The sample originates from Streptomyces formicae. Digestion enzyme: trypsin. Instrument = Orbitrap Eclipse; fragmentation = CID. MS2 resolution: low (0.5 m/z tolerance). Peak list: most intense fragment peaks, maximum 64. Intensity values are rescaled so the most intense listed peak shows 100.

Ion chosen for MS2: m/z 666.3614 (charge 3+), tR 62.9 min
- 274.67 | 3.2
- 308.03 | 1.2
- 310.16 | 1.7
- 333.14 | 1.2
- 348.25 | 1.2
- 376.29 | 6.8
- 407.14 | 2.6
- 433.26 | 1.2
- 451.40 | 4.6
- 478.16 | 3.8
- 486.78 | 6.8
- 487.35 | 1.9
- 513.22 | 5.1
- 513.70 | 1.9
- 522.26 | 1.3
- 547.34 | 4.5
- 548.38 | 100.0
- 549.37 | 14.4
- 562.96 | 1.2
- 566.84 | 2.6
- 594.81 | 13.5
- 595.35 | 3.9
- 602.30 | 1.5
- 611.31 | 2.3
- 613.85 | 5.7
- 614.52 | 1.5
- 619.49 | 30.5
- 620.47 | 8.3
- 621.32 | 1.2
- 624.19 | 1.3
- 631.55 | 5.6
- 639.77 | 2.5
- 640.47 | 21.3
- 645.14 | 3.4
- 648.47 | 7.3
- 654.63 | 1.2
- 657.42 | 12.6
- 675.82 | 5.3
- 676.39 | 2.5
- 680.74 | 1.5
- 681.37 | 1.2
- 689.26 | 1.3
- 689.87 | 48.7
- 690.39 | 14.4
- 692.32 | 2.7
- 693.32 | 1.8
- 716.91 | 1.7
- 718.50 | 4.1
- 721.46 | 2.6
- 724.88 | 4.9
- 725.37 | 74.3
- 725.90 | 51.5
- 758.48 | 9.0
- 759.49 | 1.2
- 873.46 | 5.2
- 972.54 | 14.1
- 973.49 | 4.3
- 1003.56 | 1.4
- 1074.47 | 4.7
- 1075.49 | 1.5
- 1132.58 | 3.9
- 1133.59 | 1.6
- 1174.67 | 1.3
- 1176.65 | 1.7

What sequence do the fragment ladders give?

Precursor: m/z 666.3614; charge: 3+; neutral mass: 1996.062 Da.

With water plus a proton (19.018) as the starting point, the y ladder from the C-terminus reads:
y1 451.40: +432.38 = K(+304.21)
y2 548.38: +96.98 = P
y3 619.49: +71.11 = A
y4 718.50: +99.01 = V
Going from the last y ion to the whole peptide (MH+): 1278.57 = an open gap

b fragments, read from the N-terminus, starting with one proton (1.007):
b1 376.29: +375.28 = A with the terminal +304.21
b 758.48: +382.19 = an open gap
b 873.46: +114.98 = D
b 972.54: +99.08 = V
b 1132.58: +160.04 = C(+57.02)

Given the precursor mass, the b ion at 1132.58 and the y ion at 718.50 break bonds that are 147.00 apart: maybe F, or M(+15.99)

Putting the steps together: (tmtpro)-A[gap 382.19]DVC(cam)[gap 147.00]VAPK(tmtpro). This is not a full sequence.

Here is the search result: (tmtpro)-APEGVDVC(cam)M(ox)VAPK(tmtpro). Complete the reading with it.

382.19 = PEGV (calculated 382.185)
147.00 = M(ox) (calculated 147.035)
Its calculated mass is 1996.062 Da, and the precursor gives 1996.062.

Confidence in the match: 99%
Peak annotations: y2²⁺ 274.67 | b1 376.29 | y1 451.40 | b7²⁺ 486.78 | y6²⁺ 513.22 | y2 548.38 | y2 isotope 549.37 | b8²⁺ 566.84 | y8-H2O²⁺ 611.31 | y3 619.49 | b9²⁺ 640.47 | b10²⁺ 689.87 | y4 718.50 | b11²⁺ 725.37 | b5 758.48 | b5 isotope 759.49 | b6 873.46 | b7 972.54 | b7 isotope 973.49 | b8 1132.58 | b8 isotope 1133.59